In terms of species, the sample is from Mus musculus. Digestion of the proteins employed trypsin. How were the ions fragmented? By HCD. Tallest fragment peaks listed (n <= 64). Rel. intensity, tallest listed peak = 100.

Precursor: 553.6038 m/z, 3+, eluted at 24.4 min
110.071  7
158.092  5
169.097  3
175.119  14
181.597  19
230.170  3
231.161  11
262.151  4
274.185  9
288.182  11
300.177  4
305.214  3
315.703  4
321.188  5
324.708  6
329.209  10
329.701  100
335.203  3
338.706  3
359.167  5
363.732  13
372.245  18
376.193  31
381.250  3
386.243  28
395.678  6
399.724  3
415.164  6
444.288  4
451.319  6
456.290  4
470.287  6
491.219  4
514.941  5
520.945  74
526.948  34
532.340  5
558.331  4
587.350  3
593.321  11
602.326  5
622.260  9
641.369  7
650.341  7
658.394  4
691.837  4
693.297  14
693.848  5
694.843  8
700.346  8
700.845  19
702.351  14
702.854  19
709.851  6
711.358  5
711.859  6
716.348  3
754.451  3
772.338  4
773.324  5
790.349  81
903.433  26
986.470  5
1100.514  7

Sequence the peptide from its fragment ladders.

The precursor appears at m/z 553.6038 with charge 3+; its neutral mass is 1657.790 Da.

y ladder as read from the C-terminus, with water plus a proton (19.018) as the base:
y1 175.119: +156.101 = R
y2 262.151: +87.032 = S
y3 376.193: +114.042 = N
y4 491.219: +115.026 = D
y5 622.260: +131.041 = M
y6 693.297: +71.037 = A
y7 790.349: +97.052 = P
y8 903.433: +113.084 = L/I
What is left from the last y ion to MH+: 755.36 = an open gap

That gives (755.36 Da)LPAMDNSR; these steps do not settle the rest. L stands for leucine or isoleucine, which have the same mass.

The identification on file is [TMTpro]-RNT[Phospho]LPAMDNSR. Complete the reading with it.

[TMTpro]-RNT[Phospho] accounts for the 755.36 gap (calc. 755.365).
The peptide's calculated mass is 1657.793 Da.

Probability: 0.99
Ions assigned: 175.119: y1, 262.151: y2, 376.193: y3, 491.219: y4, 622.260: y5, 693.297: y6, 790.349: y7, 395.678: y7^2, 903.433: y8, 231.161: b1^2, 288.182: b2^2, 158.092: y1-NH3, 359.167: y3-NH3, 772.338: y7-H2O, 773.324: y7-NH3, 986.470: y9-H3PO4, 1100.514: y10-H3PO4, 558.331: b2-NH3, 658.394: b3-H3PO4, 329.701: b3-H3PO4^2, 386.243: b4-H3PO4^2, 470.287: b6-H3PO4^2, 593.321: b8-H3PO4^2, 650.341: b9-H3PO4^2, 520.945: precursor-H3PO4^3, 169.097: int(PA), 415.164: int(PAMD), 305.214: cleaved tag